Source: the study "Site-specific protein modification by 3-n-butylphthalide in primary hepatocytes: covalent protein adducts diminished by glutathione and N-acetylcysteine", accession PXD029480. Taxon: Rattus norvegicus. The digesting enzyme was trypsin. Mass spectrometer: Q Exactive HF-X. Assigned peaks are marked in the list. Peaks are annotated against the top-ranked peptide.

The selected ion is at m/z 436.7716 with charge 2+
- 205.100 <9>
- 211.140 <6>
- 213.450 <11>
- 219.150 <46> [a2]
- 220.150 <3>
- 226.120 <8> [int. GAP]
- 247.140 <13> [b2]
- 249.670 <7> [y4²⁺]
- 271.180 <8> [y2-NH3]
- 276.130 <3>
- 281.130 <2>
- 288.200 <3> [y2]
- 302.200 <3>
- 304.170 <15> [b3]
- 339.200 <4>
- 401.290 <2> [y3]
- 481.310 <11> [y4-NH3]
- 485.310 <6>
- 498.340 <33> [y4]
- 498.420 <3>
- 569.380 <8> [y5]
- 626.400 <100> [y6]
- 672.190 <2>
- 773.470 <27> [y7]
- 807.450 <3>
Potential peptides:
1. VFGAPILR (confidence 99%)
Mods: none | Molecular formula: C42H69N11O9 | Monoisotopic mass: 871.5280 Da | Share of listed intensity explained: 84% | Backbone bonds with an ion: 6 of 7 | Neutral mass: 871.529 Da | Peptide ends: one end was not made by the enzyme